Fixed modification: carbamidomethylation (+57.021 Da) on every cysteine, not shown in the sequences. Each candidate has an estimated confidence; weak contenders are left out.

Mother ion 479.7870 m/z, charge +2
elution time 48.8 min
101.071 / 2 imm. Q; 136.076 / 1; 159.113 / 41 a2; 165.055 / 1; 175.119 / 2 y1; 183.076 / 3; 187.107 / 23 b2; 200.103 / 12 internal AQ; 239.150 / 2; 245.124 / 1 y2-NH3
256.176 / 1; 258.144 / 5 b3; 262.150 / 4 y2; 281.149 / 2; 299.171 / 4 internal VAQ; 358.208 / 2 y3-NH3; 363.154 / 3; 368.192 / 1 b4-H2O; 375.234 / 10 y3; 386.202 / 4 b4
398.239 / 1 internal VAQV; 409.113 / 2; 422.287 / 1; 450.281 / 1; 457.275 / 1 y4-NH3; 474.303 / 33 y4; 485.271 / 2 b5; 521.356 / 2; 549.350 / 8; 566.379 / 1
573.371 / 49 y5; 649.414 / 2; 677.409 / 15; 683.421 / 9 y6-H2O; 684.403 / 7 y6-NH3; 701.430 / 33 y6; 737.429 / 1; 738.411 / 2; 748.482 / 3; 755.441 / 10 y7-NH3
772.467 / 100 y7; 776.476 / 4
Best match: SVAQVVLSR [very strong]
Modifications: none; Molecular formula: C41H75N13O13; Mass error: -1.3 ppm; Share of listed intensity explained: 87%; Bonds covered: 7 of 8; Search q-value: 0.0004; Source protein: Aquaporin-3 (AQP3, Q92482); Position in protein: 42-50; Organism: Homo sapiens; Residues the ladder does not order: S1-V2

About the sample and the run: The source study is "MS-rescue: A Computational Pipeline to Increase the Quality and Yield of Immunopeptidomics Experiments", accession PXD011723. Organism: Homo sapiens. Digestion: none; peptides measured without protease treatment. Instrument: Orbitrap Fusion Lumos.